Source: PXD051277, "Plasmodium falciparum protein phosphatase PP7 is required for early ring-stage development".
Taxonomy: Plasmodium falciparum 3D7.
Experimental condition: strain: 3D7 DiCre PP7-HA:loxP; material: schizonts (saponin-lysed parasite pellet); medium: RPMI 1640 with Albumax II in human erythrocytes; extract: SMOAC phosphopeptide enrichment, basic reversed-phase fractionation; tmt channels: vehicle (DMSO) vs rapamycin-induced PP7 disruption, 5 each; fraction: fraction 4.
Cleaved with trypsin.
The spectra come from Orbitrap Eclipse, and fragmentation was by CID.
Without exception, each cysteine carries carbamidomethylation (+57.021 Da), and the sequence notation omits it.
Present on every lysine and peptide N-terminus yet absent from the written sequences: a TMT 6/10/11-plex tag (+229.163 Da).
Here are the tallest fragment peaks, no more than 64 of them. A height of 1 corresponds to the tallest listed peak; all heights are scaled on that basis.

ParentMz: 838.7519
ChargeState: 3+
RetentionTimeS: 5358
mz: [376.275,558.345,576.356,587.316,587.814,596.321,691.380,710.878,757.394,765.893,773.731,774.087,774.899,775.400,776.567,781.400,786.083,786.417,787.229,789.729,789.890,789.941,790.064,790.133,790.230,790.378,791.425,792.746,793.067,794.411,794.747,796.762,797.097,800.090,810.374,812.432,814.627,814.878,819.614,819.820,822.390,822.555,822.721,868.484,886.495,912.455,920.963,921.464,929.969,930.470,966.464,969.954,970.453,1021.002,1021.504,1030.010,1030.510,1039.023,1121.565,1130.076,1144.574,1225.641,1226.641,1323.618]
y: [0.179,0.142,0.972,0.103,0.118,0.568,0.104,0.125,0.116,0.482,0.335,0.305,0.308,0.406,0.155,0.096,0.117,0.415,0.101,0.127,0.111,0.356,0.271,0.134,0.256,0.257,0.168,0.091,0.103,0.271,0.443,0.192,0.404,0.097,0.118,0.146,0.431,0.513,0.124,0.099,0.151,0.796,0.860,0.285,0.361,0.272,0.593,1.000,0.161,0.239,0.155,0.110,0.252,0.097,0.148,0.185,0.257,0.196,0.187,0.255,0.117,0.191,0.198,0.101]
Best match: GRLS[Phospho]QDEIDRMVNDAEK
Estimated probability: 0.90
Could also be: none close
Molecular formula: C95[13C]8H175N28[15N]2O38PS
Explained intensity: 40%
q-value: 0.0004
Peak assignments: 376.275 [y1] | 558.345 [y3-H2O] | 576.356 [y3] | 587.316 [y8-H2O²⁺] | 587.814 [y8-NH3²⁺] | 596.321 [y8²⁺] | 691.380 [y4] | 765.893 [y11-H2O²⁺] | 774.899 [y11²⁺] | 775.400 [y11²⁺ isotope] | 868.484 [b6-H3PO4] | 886.495 [y6-H2O] | 920.963 [b14-H3PO4²⁺] | 921.464 [b14-H3PO4²⁺ isotope] | 966.464 [b6] | 969.954 [b14²⁺] | 970.453 [b14²⁺ isotope] | 1021.002 [b16-H3PO4²⁺] | 1021.504 [b16-H3PO4²⁺ isotope] | 1225.641 [b9-H3PO4] | 1226.641 [b9-H3PO4 isotope] | 1323.618 [b9]